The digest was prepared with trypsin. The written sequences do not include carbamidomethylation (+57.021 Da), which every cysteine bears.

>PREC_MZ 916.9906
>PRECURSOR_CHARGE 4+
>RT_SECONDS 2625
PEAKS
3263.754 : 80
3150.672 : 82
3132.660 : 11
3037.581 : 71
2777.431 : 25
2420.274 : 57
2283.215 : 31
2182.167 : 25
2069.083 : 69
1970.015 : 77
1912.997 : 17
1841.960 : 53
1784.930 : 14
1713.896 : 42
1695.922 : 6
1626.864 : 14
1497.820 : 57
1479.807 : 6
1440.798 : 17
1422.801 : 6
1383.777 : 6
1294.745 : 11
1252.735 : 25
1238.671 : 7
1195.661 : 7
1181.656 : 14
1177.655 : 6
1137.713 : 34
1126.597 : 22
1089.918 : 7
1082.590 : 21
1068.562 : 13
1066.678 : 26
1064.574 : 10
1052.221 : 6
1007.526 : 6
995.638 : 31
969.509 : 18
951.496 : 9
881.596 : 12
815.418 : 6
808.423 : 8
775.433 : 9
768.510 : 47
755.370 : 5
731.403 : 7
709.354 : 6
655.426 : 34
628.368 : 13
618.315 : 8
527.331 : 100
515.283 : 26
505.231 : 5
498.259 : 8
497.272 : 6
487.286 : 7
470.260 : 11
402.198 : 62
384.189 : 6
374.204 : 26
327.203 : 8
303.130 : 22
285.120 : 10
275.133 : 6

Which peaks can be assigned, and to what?
ion	m/z
a3	275.13
b3-H2O	285.12
b3	303.13
int(NVI)	327.20
a4	374.20
b4-H2O	384.19
b4	402.20
a5	487.29
b5-H2O	497.27
b5-NH3	498.26
int(FIDE)	505.23
b5	515.28
y5	527.33
b6	628.37
y6	655.43
y7	768.51
b7	775.43
y8	881.60
y9	995.64
y10	1066.68
y23-H2O^2	1082.59
y11	1137.71
y12	1252.74
y13	1383.78
y14-H2O	1422.80
y14	1440.80
y15-H2O	1479.81
y15	1497.82
y16	1626.86
b15	1695.92
y17	1713.90
y18	1784.93
y19	1841.96
y20	1913.00
y21	1970.02
y22	2069.08
y23	2182.17
y24	2283.22
y25	2420.27
y28	2777.43
y30	3037.58
y31-H2O	3132.66
y31	3150.67
y32	3263.75

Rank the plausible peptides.
STNVILFIDEIHTIVGAGASEGGMDAANILKPALAR, firm, 99%

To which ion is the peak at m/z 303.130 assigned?
The peak at m/z 303.130 is the ion b3, which here means the first 3 residues (STN), charge 1+.